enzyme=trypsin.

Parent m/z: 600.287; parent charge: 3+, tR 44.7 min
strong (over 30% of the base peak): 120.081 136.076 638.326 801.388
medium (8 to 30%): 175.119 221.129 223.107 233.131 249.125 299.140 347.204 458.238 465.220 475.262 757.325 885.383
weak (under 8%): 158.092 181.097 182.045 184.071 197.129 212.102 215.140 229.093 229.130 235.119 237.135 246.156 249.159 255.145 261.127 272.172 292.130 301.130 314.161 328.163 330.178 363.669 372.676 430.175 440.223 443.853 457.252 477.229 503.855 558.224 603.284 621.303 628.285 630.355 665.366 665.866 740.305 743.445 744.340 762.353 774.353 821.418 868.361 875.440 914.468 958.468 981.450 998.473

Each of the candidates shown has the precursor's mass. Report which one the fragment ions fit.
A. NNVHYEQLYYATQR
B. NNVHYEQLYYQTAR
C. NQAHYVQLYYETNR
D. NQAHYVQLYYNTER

The answer is B. Counting the matched b and y ions gives 12 for A, 14 for B, 2 for C and 2 for D.

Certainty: high
Matched peaks: {"imm. Y": 136.076, "y1-NH3": 158.092, "y1": 175.119, "b2": 229.093, "y2-NH3": 229.130, "internal VH": 237.135, "y2": 246.156, "internal YQ": 292.130, "internal HY": 301.130, "b3": 328.163, "y3-NH3": 330.178, "y3": 347.204, "internal HYE": 430.175, "y4-H2O": 457.252, "y4-NH3": 458.238, "b4": 465.220, "y4": 475.262, "y5-NH3": 621.303, "b5": 628.285, "y5": 638.326, "b6-NH3": 740.305, "b6": 757.325, "y6": 801.388, "b7-NH3": 868.361, "b7": 885.383, "y7": 914.468, "b8-NH3": 981.450, "b8": 998.473}